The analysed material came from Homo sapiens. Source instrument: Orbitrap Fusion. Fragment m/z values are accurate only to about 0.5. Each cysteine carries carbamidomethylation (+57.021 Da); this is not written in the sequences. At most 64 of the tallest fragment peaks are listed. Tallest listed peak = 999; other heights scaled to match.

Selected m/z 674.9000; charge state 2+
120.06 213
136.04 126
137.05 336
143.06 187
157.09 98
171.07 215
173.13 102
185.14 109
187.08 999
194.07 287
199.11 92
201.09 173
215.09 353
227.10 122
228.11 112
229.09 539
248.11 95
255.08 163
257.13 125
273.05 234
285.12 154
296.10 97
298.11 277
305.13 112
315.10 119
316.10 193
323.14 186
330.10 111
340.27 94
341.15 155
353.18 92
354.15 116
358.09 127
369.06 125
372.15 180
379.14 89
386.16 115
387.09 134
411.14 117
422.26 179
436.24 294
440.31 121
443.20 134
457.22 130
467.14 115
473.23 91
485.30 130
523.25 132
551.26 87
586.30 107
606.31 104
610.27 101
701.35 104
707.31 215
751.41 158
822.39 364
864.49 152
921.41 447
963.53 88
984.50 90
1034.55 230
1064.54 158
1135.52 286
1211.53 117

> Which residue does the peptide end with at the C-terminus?
It is leucine or isoleucine (L/I).

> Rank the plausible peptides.
LGGSAVISLEGK[Label:13C(6)15N(2)]PL (prob. 0.99)

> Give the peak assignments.
229.09 -> y2, 422.26 -> y4, 551.26 -> y5, 751.41 -> y7, 864.49 -> y8, 963.53 -> y9, 1034.55 -> y10, 171.07 -> b2, 228.11 -> b3, 315.10 -> b4, 386.16 -> b5, 485.30 -> b6, 984.50 -> b11, 467.14 -> b6-H2O, 143.06 -> a2, 358.09 -> a5, 457.22 -> a6

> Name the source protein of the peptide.
Cofilin-1 (CFL1, P23528), residues 153 to 166.

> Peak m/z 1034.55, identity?
The identity of the m/z 1034.55 peak is y10: the last 10 residues (AVISLEGKPL), charge 1+.